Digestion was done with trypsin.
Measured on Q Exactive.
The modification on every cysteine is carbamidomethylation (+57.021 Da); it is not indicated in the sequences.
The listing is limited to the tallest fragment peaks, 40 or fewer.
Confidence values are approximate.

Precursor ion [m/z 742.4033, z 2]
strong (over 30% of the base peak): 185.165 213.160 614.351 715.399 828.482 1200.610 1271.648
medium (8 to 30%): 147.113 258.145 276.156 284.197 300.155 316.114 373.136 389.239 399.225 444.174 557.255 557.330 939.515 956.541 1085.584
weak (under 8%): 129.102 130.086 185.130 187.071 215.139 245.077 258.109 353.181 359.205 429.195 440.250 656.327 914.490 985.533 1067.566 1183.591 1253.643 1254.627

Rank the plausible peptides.
VLADEQLTGPALEK (99%)

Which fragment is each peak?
{"y1": 147.113, "y2": 276.156, "y3": 389.239, "y5": 557.330, "y6": 614.351, "y7": 715.399, "y8": 828.482, "y9": 956.541, "y10": 1085.584, "y11": 1200.610, "y12": 1271.648, "b2": 213.160, "b3": 284.197, "b4": 399.225, "b6": 656.327, "y1-H2O": 129.102, "y1-NH3": 130.086, "y2-H2O": 258.145, "y9-NH3": 939.515, "y10-H2O": 1067.566, "y11-NH3": 1183.591, "y12-H2O": 1253.643, "y12-NH3": 1254.627, "a2": 185.165, "int. LA": 185.130, "int. AD": 187.071, "int. LT": 215.139, "int. DE": 245.077, "int. EQ": 258.109, "int. LAD": 300.155, "int. ADE": 316.114, "int. DEQ": 373.136, "int. LADE": 429.195, "int. ADEQ": 444.174}

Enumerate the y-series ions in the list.
y1, y2, y3, y5, y6, y7, y8, y9, y10, y11 and y12.

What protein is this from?
Helicase (F7D13_09115, A0ABX6EL70, Methylocystis rosea), residues 597 to 610; the same sequence is also encoded elsewhere (other genes: 1).